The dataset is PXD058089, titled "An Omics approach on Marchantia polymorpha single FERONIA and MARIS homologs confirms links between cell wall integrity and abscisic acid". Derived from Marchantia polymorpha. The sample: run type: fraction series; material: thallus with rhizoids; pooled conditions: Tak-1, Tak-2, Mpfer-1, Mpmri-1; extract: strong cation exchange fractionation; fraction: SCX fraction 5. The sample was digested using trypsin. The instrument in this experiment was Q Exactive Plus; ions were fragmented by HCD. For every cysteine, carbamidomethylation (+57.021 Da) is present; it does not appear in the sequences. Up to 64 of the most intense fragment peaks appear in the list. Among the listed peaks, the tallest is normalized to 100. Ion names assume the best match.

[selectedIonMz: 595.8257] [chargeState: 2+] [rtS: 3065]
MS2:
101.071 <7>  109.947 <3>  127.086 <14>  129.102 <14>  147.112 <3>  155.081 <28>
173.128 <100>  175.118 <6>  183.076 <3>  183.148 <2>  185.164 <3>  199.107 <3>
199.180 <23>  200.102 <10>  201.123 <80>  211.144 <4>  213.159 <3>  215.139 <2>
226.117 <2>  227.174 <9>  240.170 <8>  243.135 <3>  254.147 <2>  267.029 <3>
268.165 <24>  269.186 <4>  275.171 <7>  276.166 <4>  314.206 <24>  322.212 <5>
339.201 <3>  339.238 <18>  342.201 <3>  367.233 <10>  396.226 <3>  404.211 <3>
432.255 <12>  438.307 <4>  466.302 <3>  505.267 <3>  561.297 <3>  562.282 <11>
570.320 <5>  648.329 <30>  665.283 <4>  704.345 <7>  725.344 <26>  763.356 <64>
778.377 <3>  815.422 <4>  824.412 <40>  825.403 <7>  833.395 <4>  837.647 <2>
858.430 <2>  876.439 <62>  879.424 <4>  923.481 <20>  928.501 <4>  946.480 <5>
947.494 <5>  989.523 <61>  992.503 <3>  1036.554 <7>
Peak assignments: 147.112 y1, 275.171 y3, 404.211 y4, 562.282 y6, 725.344 y7, 824.412 y8, 923.481 y9, 155.081 b2, 268.165 b3, 367.233 b4, 466.302 b5, 129.102 y1-H2O, 201.123 y2-NH3, 127.086 a2, 240.170 a3, 339.238 a4, 438.307 a5
Candidates:
#1 GPLVVYGTEGAK (confidence 99%)
Modified residues: none; Calculated mass: 1189.6343 Da; Mass error: +2.1 ppm; Bonds covered: 8 of 11; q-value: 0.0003; Protein's organism: Marchantia polymorpha; Observed mass: 1189.637 Da; Stretches of unproven order: G1-P2, G7-T8, G10-A11